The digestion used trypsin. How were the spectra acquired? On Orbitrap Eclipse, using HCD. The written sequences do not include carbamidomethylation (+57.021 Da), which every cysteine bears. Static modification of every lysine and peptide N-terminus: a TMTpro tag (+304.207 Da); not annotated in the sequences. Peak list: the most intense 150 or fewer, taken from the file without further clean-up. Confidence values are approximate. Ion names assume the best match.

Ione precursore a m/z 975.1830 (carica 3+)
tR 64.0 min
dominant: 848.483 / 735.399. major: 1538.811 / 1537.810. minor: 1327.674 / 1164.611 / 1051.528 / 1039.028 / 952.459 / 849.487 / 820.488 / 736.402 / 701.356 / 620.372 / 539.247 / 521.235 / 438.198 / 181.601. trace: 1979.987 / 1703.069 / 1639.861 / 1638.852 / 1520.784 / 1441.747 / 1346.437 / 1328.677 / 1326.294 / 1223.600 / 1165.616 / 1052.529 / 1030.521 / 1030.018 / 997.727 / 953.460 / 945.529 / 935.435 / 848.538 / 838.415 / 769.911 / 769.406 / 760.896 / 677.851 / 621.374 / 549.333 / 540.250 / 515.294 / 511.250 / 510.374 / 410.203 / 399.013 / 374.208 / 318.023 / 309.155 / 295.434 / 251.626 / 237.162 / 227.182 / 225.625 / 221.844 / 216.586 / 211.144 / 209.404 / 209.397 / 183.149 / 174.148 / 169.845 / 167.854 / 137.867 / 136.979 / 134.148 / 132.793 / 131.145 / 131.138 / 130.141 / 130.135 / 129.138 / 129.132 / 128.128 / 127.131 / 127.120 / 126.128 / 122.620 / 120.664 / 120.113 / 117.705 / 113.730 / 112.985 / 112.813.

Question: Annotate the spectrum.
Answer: {"126.128": "reporter ion", "127.120": "reporter ion", "127.131": "reporter ion", "128.128": "reporter ion", "129.132": "reporter ion", "129.138": "reporter ion", "130.135": "reporter ion", "130.141": "reporter ion", "131.138": "reporter ion", "131.145": "reporter ion", "134.148": "reporter ion", "183.149": "internal IP-CO", "211.144": "internal IP", "309.155": "internal PPN", "374.208": "internal PLY", "438.198": "internal PPNE", "515.294": "y5+", "539.247": "internal PPNET", "540.250": "internal PPNET M+1", "549.333": "b2+", "620.372": "b3+", "621.374": "b3+ M+1", "701.356": "y7+", "735.399": "b4+", "736.402": "b4+ M+1", "760.896": "y14-NH3++", "769.406": "y14++", "769.911": "y14++ M+1", "820.488": "a5+", "838.415": "y8+", "848.483": "b5+", "849.487": "b5+ M+1", "935.435": "y9-NH3+", "945.529": "b6+", "952.459": "y9+", "953.460": "y9+ M+1", "1030.018": "y19-NH3++", "1030.521": "y19-NH3++ M+1", "1051.528": "y10+", "1052.529": "y10+ M+1", "1164.611": "y11+", "1165.616": "y11+ M+1", "1327.674": "y12+", "1328.677": "y12+ M+1", "1520.784": "y14-NH3+", "1537.810": "y14+", "1538.811": "y14+ M+1", "1638.852": "y15+", "1639.861": "y15+ M+1"}

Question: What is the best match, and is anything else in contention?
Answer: PFADIPPNETPLYLVNHGESGPVR [secure, 99%]